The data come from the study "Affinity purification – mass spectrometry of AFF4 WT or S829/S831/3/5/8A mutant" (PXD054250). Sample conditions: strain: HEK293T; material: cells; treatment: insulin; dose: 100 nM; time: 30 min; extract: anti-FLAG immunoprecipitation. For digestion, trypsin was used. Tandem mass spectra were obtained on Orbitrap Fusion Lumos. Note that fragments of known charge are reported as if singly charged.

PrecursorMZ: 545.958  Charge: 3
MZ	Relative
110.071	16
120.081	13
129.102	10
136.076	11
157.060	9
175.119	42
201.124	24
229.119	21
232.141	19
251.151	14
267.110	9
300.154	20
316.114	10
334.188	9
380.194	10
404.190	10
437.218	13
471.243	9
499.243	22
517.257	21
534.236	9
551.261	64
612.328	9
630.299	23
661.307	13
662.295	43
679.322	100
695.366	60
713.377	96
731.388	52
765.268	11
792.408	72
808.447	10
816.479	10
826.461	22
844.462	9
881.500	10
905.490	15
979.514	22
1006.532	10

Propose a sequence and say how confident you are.
#1 EHLHLTIIQNFDR (0.99)

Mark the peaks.
110.071: immonium H
120.081: immonium F
175.119: y1
251.151: HL internal
267.110: b2
380.194: b3
437.218: y3
499.243: b4-H2O
517.257: b4
534.236: y4-NH3
551.261: y4
612.328: b5-H2O
661.307: y5-H2O
662.295: y5-NH3
679.322: y5
713.377: b6-H2O
731.388: b6
792.408: y6
816.479: a7
826.461: b7-H2O
844.462: b7
905.490: y7
1006.532: y8

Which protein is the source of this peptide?
Dedicator of cytokinesis protein 4 (DOCK4, Q8N1I0), residues 1253 to 1265.

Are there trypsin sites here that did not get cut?
No.

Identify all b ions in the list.
b2, b3, b4, b6 and b7.